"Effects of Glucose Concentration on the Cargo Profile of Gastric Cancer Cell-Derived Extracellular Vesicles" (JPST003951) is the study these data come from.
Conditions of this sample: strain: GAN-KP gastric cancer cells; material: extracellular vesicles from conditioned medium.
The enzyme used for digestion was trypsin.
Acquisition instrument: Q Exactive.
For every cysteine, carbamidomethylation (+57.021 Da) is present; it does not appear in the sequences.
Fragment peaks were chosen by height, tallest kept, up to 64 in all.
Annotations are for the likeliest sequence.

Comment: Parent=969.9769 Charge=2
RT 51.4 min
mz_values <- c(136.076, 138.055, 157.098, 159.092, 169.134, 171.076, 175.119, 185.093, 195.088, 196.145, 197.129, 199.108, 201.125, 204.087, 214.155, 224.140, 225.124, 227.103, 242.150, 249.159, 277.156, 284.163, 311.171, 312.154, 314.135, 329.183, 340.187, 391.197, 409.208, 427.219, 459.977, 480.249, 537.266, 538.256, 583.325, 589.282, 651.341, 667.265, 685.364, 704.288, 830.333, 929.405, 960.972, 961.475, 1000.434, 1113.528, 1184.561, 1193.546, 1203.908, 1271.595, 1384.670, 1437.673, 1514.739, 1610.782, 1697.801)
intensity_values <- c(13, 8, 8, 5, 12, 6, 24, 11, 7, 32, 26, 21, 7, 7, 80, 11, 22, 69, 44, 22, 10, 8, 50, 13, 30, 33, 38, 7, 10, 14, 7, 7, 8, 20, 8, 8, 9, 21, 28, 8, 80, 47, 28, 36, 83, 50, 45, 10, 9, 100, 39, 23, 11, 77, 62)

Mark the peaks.
136.076 is immonium Y, 157.098 is internal SP-CO, 175.119 is y1, 185.093 is internal SP, 199.108 is internal PE-CO, 201.125 is internal IS, 214.155 is a2, 224.140 is b2-H2O, 225.124 is b2-NH3, 227.103 is internal PE, 242.150 is b2, 311.171 is b3-H2O, 312.154 is b3-NH3, 314.135 is internal SPE, 329.183 is b3, 340.187 is internal PEL, 409.208 is b4-NH3, 427.219 is internal ISPE, 537.266 is b5-H2O, 538.256 is b5-NH3, 651.341 is b6-NH3, 667.265 is y5, 830.333 is y6, 929.405 is y7, 960.972 is prec-H2O++, 961.475 is prec-NH3++, 1000.434 is y8, 1113.528 is y9, 1184.561 is y10, 1271.595 is y11, 1384.670 is y12, 1610.782 is y14, 1697.801 is y15

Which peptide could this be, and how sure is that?
QISPELSALAVYCCATR, 99%